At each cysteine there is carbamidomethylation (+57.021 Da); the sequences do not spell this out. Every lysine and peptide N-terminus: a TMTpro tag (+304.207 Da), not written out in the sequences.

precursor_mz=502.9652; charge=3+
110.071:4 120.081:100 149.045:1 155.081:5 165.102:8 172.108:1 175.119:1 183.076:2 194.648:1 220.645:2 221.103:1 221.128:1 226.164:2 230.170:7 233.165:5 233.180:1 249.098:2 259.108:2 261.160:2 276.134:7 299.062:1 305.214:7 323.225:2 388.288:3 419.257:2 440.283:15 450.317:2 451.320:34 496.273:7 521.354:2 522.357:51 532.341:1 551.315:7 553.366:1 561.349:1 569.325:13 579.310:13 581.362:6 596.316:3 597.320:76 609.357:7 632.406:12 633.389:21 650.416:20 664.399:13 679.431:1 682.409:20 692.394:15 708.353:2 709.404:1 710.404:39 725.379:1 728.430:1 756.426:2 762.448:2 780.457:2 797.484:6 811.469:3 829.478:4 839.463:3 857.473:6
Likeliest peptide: EYLFQAK
Conf.: 99%
Formula: C59[13C]14H113N11[15N]4O18 | Calculated monoisotopic mass: 1505.8739 Da | Mass error: -0.1 ppm | Bonds covered: 5 of 6 | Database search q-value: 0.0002 | Order taken from the database: E1-Y2
Marked peaks: [(451.320, "y1 +K"), (226.164, "y1 2+"), (522.357, "y2 +A"), (650.416, "y3 +Q"), (797.484, "y4 +F"), (597.320, "b2 +EY"), (710.404, "b3 +L"), (857.473, "b4 +F"), (632.406, "y3-H2O"), (633.389, "y3-NH3"), (780.457, "y4-NH3"), (579.310, "b2-H2O"), (692.394, "b3-H2O"), (839.463, "b4-H2O"), (569.325, "a2"), (682.409, "a3"), (829.478, "a4"), (233.165, "int LF-CO"), (261.160, "int LF"), (276.134, "int FQ"), (120.081, "F immonium"), (305.214, "whole tag")]

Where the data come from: Species sampled: Rattus norvegicus. Sample conditions: material: hippocampus; time: young adult (8 weeks old at start); tmt mix: ethanol gavage and water gavage rats; fraction: 11. The digest was prepared with trypsin. Acquired on Q Exactive HF.